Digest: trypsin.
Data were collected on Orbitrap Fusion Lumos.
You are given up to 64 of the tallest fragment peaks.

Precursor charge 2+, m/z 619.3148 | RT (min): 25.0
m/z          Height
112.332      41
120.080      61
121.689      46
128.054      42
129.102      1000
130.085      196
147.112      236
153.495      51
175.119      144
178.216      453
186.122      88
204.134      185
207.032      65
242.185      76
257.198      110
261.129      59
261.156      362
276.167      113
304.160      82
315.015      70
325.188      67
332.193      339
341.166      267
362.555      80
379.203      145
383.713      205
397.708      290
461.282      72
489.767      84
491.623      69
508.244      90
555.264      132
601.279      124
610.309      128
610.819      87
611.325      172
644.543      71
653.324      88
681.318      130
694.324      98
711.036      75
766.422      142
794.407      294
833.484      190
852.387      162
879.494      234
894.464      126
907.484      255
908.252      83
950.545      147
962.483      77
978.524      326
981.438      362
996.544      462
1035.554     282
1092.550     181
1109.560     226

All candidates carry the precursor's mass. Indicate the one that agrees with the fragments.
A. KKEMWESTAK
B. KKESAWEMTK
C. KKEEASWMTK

B (KKESAWEMTK). The counts of b and y ions that match are 5 for A, 8 for B and 6 for C.

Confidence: firm
Annotation:
| m/z | ion |
|---|---|
| 147.112 | y(1) |
| 379.203 | y(3) |
| 508.244 | y(4) |
| 694.324 | y(5) |
| 852.387 | y(7) |
| 981.438 | y(8) |
| 555.264 | y(9)^2+ |
| 257.198 | b(2) |
| 129.102 | y(1)-H2O |
| 130.085 | y(1)-NH3 |
| 610.309 | parent-H2O^2+ |
Likely also present: RMGHAGAIIAGGK, 2+, precursor 619.84. Ions: y(2) 204.134, y(3) 261.156, y(4) 332.193, b(8) 794.407, b(11) 1035.554